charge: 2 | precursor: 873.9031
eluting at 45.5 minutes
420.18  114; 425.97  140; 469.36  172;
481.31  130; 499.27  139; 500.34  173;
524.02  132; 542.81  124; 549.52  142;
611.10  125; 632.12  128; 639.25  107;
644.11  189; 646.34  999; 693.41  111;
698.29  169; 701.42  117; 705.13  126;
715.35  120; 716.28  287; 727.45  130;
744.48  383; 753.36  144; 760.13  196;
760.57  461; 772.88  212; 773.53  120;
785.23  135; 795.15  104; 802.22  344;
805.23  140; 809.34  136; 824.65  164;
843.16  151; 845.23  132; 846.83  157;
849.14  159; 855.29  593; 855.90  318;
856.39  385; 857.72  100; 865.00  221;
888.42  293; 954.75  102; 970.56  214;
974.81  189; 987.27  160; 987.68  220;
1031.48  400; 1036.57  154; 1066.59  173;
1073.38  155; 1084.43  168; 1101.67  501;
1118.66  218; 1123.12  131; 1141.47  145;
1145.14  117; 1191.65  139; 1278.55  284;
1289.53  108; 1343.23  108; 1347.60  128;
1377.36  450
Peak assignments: {"549.52": "y5", "646.34": "y6 +P", "760.57": "y7 +N", "1031.48": "y10 +GDV", "1118.66": "y11 +S", "1278.55": "y12 +C[+57.0215]", "1377.36": "y13 +V", "753.36": "y14(2+) +Q", "469.36": "b4", "716.28": "b6 +C[+57.0215]S", "773.53": "b7 +G", "888.42": "b8 +D", "987.68": "b9 +V", "1101.67": "b10 +N", "744.48": "y14-H2O(2+)", "698.29": "b6-H2O", "1084.43": "b10-NH3", "865.00": "prec-H2O(2+)"}
Call: LQQVC[+57.0215]SGDVNPDTASR
Match confidence: 99%
Mods: carbamidomethylation on C5
Elemental formula: C69H115N23O28S
Error: -4.9 ppm
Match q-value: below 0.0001
From protein: Calmodulin (AB1Y20_001329, A0AB34KD48)
Residues: 1445-1460
Organism: Prymnesium parvum

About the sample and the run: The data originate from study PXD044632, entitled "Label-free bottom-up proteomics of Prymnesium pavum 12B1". Species sampled: Prymnesium parvum. Recorded for this sample: strain: 12B1; material: lyophilized cell pellet; extract: tryptic peptides (urea/SDS lysate). The enzyme used for digestion was trypsin. Peptides were fragmented with CID and the spectra were recorded on Orbitrap Fusion. Fragment masses are of low resolution, good to about 0.5 m/z.